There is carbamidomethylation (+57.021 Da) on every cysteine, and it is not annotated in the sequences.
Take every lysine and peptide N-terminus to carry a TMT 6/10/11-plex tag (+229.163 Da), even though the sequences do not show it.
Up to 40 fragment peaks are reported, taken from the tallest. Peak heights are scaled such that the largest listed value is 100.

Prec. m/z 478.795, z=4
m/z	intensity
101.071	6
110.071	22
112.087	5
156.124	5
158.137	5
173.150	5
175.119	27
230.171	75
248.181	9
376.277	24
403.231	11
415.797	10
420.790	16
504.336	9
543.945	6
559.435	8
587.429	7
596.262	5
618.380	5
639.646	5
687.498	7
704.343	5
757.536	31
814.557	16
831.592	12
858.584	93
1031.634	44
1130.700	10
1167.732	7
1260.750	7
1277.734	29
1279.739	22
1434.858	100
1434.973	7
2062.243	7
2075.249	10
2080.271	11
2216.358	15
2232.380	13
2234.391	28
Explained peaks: 376.277 (y1 +K); 504.336 (y2 +Q); 618.380 (y3 +N); 587.429 (b1 +K); 757.536 (b3 +VA); 858.584 (b4 +T); 420.790 (b4-H2O++); 559.435 (a1); 101.071 (immonium Q); 230.171 (tag ion)
Best match: KVATPPNQNQK (confident)
Mods: only the fixed ones; Molecular formula: C76[13C]12H149N20[15N]3O23; Theoretical neutral mass: 1911.1510 Da; Share of listed intensity explained: 37%; Backbone bonds with an ion: 6 of 10; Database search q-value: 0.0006; Protein: Transmembrane protein 214 (TMEM214, Q6NUQ4); Organism: Homo sapiens; Measured neutral mass: 1911.151 Da; Order taken from the database: V2-A3, P5-Q8

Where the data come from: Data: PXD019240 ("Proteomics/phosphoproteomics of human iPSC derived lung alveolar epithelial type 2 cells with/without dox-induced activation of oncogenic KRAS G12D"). The sample was obtained from Homo sapiens. Conditions of this sample: strain: iPSC line with NKX2-1 GFP and SFTPC tdTomato reporters; material: iPSC-derived alveolar epithelial type 2 cells; genotype: doxycycline-inducible KRAS G12D in AAVS1; extract: whole proteome; tmt mix: doxycycline vs vehicle. Proteins were proteolysed with trypsin. Data acquired on Q Exactive HF-X. Fragments with a clear isotope pattern were recalculated as singly charged ions.